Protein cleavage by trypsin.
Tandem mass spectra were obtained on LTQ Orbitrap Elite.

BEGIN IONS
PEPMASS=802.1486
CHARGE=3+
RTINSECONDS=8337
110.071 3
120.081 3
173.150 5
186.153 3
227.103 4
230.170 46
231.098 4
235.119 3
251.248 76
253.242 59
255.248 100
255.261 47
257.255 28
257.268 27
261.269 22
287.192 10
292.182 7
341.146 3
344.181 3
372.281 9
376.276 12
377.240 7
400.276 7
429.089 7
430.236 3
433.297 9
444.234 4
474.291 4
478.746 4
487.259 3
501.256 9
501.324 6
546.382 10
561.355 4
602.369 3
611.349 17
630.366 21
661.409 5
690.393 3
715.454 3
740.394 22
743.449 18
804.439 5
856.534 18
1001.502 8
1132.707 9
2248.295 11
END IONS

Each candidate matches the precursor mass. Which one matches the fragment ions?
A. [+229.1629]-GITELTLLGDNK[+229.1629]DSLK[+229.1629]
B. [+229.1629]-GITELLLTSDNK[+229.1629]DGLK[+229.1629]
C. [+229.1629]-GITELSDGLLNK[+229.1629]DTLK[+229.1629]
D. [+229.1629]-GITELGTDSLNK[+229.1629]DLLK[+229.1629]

B, [+229.1629]-GITELLLTSDNK[+229.1629]DGLK[+229.1629]. The b and y ion matches total 6 for A, 10 for B, 6 for C and 6 for D.

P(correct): 98%
Annotated peaks: y1 at 376.276; y3 at 546.382; y4 at 661.409; y6 at 1132.707; b1 at 287.192; b2 at 400.276; b3 at 501.324; b4 at 630.366; b5 at 743.449; b6 at 856.534; a2 at 372.281; a4 at 602.369; a5 at 715.454; intact tag at 230.170
Likely also present: [+229.1629]-FPHEFNPENFLNEQGK[+229.1629] [z=3] - y2 at 433.297; b2 at 474.291; y3 at 561.355; b3 at 611.349; b4 at 740.394; y5 at 804.439; b6 at 1001.502